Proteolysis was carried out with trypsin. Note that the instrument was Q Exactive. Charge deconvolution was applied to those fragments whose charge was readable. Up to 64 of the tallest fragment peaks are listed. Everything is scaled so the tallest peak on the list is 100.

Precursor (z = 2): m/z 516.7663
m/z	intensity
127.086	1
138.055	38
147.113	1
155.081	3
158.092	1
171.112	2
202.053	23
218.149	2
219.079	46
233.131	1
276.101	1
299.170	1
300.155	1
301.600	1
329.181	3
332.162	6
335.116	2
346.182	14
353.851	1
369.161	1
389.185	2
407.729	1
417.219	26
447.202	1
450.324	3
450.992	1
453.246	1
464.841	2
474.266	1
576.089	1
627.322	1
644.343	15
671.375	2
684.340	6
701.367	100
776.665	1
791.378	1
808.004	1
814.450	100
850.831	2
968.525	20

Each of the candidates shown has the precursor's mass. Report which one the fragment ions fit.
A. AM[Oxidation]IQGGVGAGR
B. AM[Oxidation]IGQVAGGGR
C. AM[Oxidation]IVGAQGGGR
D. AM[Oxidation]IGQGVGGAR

It's B: AM[Oxidation]IGQVAGGGR. In terms of matched b and y ions, the counts are 5 for A, 9 for B, 6 for C and 7 for D.

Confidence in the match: 0.99
Interpreted peaks: 155.081 b(2)-CH4SO, 158.092 y(1)-NH3, 171.112 int. IG, 219.079 b(2), 299.170 int. IGQ, 332.162 b(3), 346.182 y(4), 389.185 b(4), 407.729 y(9)²⁺, 417.219 y(5), 453.246 b(5)-CH4SO, 627.322 y(7)-NH3, 644.343 y(7), 684.340 y(8)-NH3, 701.367 y(8), 814.450 y(9)